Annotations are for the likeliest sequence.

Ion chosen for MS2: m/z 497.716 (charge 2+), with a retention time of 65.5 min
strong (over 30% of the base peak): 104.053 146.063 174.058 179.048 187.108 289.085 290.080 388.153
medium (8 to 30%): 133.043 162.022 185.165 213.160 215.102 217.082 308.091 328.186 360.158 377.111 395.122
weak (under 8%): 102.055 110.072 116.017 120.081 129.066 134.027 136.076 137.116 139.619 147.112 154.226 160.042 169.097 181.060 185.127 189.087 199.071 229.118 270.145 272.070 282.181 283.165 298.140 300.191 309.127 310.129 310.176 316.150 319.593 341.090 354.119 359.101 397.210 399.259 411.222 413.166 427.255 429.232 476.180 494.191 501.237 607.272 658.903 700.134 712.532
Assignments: y1 = 179.048; y2 = 308.091; y3 = 395.122; y4 = 494.191; y5 = 607.272; b1 = 174.058; b2 = 289.085; b3 = 388.153; b4 = 501.237; y2-H2O = 290.080; y3-H2O = 377.111; y4-H2O = 476.180; a1 = 146.063; a3 = 360.158; internal VS-H2O = 169.097; internal VL-CO = 185.165; internal VS = 187.108; internal SE-CO = 189.087; internal SE-H2O = 199.071; internal VL = 213.160; internal DV = 215.102; internal SE = 217.082; internal LVS-H2O = 282.181; internal VSE-H2O = 298.140; internal LVS = 300.191; internal VSE = 316.150; internal DVL = 328.186; internal VLVS = 399.259; internal DVLV = 427.255; internal LVSE = 429.232; immonium E = 102.055; immonium M = 104.053; immonium C(cam) = 133.043
Sequence: (ac)-MDVLVSEC(cam)
Conf.: 0.99
Close rivals: nothing close
Mods: acetylation on the N-terminus and carbamidomethylation on C8 | Molecular formula: C40H67N9O16S2 | Cleavages seen: 7 of 7 | Protein: Arginine--tRNA ligase, cytoplasmic (RARS1, P54136) | Protein's organism: Homo sapiens | Order not shown by the fragments: none

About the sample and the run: Species of origin: Homo sapiens. Spectra were acquired by HCD fragmentation.